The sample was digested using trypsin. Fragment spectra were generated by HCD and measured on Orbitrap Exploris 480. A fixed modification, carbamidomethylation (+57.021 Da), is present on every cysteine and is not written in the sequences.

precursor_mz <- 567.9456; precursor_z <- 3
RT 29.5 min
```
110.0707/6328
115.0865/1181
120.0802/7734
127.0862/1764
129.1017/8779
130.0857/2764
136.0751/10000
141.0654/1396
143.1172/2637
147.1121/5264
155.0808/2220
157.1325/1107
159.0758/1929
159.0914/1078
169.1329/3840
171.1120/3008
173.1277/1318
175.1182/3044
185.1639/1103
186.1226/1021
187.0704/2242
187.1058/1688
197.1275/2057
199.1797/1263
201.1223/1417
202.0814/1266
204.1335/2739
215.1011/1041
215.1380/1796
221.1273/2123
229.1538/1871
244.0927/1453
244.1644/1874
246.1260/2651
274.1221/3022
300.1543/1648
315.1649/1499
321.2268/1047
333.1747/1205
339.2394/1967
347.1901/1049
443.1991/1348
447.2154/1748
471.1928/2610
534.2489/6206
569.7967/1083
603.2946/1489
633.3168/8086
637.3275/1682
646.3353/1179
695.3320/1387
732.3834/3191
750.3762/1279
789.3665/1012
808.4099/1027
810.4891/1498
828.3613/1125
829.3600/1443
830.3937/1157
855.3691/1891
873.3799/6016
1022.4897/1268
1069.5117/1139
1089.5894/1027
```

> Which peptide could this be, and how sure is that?
#1 GEFHPFTGPVVSNEGK, probability 0.99

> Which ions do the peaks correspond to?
[(110.07, "imm H"), (120.08, "imm F"), (127.09, "internal GP-CO"), (129.10, "y_1-H2O"), (130.09, "y_1-NH3"), (147.11, "y_1"), (155.08, "internal GP"), (159.08, "a_2"), (169.13, "internal PV-CO"), (186.12, "y_2-H2O"), (187.07, "b_2"), (187.11, "y_2-NH3"), (197.13, "internal PV"), (202.08, "internal SN"), (204.13, "y_2"), (244.09, "internal NE"), (315.16, "y_3-H2O"), (333.17, "y_3"), (443.20, "a_4"), (447.22, "y_4"), (471.19, "b_4"), (534.25, "y_5"), (633.32, "y_6"), (732.38, "y_7"), (855.37, "b_8-H2O"), (873.38, "b_8"), (1069.51, "b_10")]

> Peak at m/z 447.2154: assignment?
Peak m/z 447.2154 -> y_4: the last 4 residues (NEGK), charge 1+.